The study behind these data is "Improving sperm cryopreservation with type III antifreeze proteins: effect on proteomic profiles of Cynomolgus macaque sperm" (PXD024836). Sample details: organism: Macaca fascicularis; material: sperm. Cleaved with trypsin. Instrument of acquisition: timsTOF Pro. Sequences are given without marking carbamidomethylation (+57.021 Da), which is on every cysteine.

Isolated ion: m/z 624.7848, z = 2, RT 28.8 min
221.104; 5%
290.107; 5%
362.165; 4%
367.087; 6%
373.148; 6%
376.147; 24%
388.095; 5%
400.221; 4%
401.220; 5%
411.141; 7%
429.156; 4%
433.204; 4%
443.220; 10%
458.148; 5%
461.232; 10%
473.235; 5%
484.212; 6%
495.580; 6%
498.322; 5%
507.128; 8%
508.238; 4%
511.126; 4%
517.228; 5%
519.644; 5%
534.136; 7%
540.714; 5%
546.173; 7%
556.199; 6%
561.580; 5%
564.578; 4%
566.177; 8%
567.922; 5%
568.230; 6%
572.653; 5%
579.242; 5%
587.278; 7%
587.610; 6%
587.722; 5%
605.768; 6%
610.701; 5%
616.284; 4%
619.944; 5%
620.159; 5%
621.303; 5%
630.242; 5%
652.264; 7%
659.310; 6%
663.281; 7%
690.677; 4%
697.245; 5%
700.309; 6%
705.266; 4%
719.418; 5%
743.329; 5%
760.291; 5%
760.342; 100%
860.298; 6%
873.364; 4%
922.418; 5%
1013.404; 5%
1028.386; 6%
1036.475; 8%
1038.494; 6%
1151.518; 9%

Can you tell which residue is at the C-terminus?
Arginine, i.e. R.

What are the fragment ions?
433.204 [y3+ +EER], 663.281 [y5+ +TE], 760.342 [y6+ +P], 1036.475 [y8+ +YI], 1151.518 [y9+ +D], 376.147 [b3+ +PDY], 743.329 [y6-NH3+], 616.284 [parent-NH3++]

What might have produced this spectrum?
1) PDYIPTEEER	99%